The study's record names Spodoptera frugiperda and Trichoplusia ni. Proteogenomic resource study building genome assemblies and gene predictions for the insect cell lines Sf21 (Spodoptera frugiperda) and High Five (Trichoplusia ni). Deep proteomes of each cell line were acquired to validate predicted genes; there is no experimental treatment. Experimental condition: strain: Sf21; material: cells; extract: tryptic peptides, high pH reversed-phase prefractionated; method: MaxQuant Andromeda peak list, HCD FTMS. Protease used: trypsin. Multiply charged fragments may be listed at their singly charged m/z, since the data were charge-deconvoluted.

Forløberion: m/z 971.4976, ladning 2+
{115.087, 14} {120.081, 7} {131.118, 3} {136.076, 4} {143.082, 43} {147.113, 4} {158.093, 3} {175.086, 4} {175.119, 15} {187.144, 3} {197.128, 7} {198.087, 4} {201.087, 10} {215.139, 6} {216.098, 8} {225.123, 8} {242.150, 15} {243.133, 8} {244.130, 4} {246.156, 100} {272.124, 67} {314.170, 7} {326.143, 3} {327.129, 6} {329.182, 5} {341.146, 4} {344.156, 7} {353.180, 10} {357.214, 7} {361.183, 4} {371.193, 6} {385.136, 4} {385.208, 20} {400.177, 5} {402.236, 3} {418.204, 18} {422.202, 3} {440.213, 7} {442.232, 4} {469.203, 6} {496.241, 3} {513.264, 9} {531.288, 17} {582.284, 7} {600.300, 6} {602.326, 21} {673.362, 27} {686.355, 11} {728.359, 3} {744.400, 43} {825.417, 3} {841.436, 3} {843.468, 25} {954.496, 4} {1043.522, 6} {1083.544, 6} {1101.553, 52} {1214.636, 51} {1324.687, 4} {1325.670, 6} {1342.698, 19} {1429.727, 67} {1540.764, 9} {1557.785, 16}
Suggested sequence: AAELQSQLEEVAAALGDAR
P(correct): 99%
Explained intensity: 89%
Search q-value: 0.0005
Protein: Structural maintenance of chromosomes protein (LOC118268960, A0A2H1WK95)
Location: 471-489
Species: Spodoptera frugiperda
Precursor neutral mass: 1940.981 Da
Residues the ladder does not order: none
Interpreted peaks: y2 at 246.156 | y14 at 1429.727 | b3 at 272.124 | y11 at 1101.553 | y12 at 1214.636 | b2 at 143.082 | y8 at 744.400 | y7 at 673.362 | y9 at 843.468 | y6 at 602.326 | b4 at 385.208 | y13 at 1342.698 | y4 at 418.204 | y5 at 531.288 | y15 at 1557.785 | internal LQ at 242.150 | y1 at 175.119 | a2 at 115.087 | internal AE at 201.087 | internal ELQ-H2O at 353.180 | y15-NH3 at 1540.764 | b5 at 513.264 | internal QS at 216.098 | internal EL-H2O at 225.123 | internal EL at 243.133 | a4 at 357.214 | b6-H2O at 582.284 | internal AEL at 314.170 | y3-NH3 at 344.156 | internal EL-CO at 215.139 | y11-H2O at 1083.544 | b6 at 600.300 | internal ELQ at 371.193 | y13-NH3 at 1325.670 | internal LQS at 329.182 | internal QS-H2O at 198.087 | a3 at 244.130 | y13-H2O at 1324.687 | y10-H2O at 954.496 | internal AELQ at 442.232 | y3 at 361.183 | b8 at 841.436 | b7 at 728.359 | b5-NH3 at 496.241 | y1-NH3 at 158.093